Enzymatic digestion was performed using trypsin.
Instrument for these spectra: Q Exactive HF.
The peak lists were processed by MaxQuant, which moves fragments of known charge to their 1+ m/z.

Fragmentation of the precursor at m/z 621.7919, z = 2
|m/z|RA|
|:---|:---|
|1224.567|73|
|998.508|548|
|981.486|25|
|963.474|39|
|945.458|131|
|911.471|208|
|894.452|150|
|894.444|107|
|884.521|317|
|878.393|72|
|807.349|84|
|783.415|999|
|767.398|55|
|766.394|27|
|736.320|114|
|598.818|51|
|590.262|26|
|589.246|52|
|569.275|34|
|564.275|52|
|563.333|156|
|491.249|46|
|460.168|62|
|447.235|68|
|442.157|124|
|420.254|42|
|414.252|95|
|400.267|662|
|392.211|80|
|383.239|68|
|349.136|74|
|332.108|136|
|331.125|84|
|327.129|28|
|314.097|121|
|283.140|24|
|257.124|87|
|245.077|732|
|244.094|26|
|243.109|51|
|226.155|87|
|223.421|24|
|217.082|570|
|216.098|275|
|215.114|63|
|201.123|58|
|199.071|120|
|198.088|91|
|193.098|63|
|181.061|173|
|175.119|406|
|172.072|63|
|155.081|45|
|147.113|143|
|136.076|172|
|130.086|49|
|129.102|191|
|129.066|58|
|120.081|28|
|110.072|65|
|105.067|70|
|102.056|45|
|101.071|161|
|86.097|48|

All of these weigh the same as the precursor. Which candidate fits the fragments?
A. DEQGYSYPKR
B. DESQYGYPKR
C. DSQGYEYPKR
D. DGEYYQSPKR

Answer: B, DESQYGYPKR. Count the b and y ions that match: 6 for A, 11 for B, 5 for C and 3 for D.

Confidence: very strong
Peaks accounted for:
175.119 y1
400.267 y3
563.333 y4
783.415 y6
392.211 y6^2+
911.471 y7
998.508 y8
564.275 y9^2+
245.077 b2
332.108 b3
460.168 b4
383.239 y3-NH3
766.394 y6-NH3
894.444 y7-NH3
981.486 y8-NH3
314.097 b3-H2O
442.157 b4-H2O
217.082 a2
198.088 int. SQ-H2O
216.098 int. SQ
226.155 int. PK
101.071 Q immonium
102.056 E immonium
136.076 Y immonium